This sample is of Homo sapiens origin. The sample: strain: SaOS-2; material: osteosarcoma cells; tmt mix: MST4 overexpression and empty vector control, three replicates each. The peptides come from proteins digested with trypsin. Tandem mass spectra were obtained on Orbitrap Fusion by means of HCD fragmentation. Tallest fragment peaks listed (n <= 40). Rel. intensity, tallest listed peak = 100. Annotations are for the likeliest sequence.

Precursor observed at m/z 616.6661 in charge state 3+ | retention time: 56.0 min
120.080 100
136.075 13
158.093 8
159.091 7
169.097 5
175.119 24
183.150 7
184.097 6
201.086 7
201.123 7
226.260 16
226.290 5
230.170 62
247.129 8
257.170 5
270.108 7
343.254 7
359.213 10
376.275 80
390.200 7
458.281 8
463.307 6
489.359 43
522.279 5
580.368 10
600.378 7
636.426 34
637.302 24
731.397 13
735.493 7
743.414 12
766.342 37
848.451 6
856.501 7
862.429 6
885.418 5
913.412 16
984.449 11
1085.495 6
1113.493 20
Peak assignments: [(120.080, "Imm-F"), (376.275, "y_1"), (230.170, "intact tag"), (489.359, "y_2"), (766.342, "b_4"), (636.426, "y_3"), (637.302, "b_3"), (1113.493, "b_7"), (913.412, "b_5"), (136.075, "Imm-Y"), (984.449, "b_6"), (359.213, "b_1"), (735.493, "y_4"), (201.086, "internal AE"), (1085.495, "a_7"), (885.418, "a_5"), (522.279, "b_2")]
Proposed sequence: (+229.16)-EYN(+0.98)EFAEVFLK(+229.16)
Confidence: 0.99
Mods: a TMT 6/10/11-plex tag on the N-terminus, deamidation on N3 and a TMT 6/10/11-plex tag on K11 | Chemical formula: C82[13C]8H132N14[15N]2O25 | Theoretical neutral mass: 1846.9759 Da | Error: +0.3 ppm | Bond coverage: 10 of 10 | Protein: Importin-7 (IPO7, O95373) | Protein positions: 284-294 | Organism: Homo sapiens | Measured neutral mass: 1846.976 Da | Residues the ladder does not order: none